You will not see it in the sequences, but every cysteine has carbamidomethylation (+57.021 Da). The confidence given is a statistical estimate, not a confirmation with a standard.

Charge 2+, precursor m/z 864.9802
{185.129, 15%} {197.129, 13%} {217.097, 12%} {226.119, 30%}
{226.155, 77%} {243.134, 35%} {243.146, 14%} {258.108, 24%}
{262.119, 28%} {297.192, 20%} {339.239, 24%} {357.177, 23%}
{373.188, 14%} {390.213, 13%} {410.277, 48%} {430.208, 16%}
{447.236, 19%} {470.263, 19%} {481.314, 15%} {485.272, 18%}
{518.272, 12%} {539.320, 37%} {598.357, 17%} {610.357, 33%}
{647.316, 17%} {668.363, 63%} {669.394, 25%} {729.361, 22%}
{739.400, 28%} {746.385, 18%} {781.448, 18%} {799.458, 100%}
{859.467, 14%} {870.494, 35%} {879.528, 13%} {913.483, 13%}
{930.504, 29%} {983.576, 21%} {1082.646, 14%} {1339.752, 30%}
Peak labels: 799.46: y7 | 870.49: y8 +A | 983.58: y9 +I | 1082.65: y10 +V | 262.12: b2 +FN | 390.21: b3 +K | 447.24: b4 +G | 518.27: b5 +A | 647.32: b6 +E | 746.39: b7 +V | 859.47: b8 +I | 930.50: b9 +A | 243.13: y2-18 | 781.45: y7-18 | 373.19: b3-17 | 430.21: b4-17 | 729.36: b7-17 | 913.48: b9-17 | 185.13: int(IA) | 226.16: int(PK) | 243.15: int(NK) | 258.11: int(GAE) | 297.19: int(APK) | 339.24: int(PKL) | 357.18: int(GAEV) | 410.28: int(IAPK) | 539.32: int(PKLAE) | 668.36: int(PKLAEE)
Putative peptide: FNKGAEVIAPKLAEEL 99%
Molecular formula: C79H129N19O24
Bonds covered: 8 of 15
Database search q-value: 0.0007
Source protein: Glutamate dehydrogenase (gdh-1, Q23621)
Residues: 51-66
Neutral mass: 1727.946 Da

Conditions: The sample under study is from Caenorhabditis elegans. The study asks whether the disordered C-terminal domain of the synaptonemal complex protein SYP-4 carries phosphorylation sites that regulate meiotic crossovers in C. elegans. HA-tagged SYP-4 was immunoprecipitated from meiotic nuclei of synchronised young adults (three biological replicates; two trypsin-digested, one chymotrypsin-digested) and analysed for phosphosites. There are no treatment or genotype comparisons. Sample details: strain: syp-4::ha(ie29); gfp::cosa-1(meIs8); genotype: HA-tagged SYP-4, GFP-tagged COSA-1; material: meiotic nuclei from germline; time: young adult (48 hours after L1); medium: peptone-enriched nematode growth medium with E. coli OP50; treatment: bait: anti-HA antibody (SYP-4::HA); extract: anti-HA immunoprecipitation, in-gel digestion. Enzymatic digestion was performed using chymotrypsin.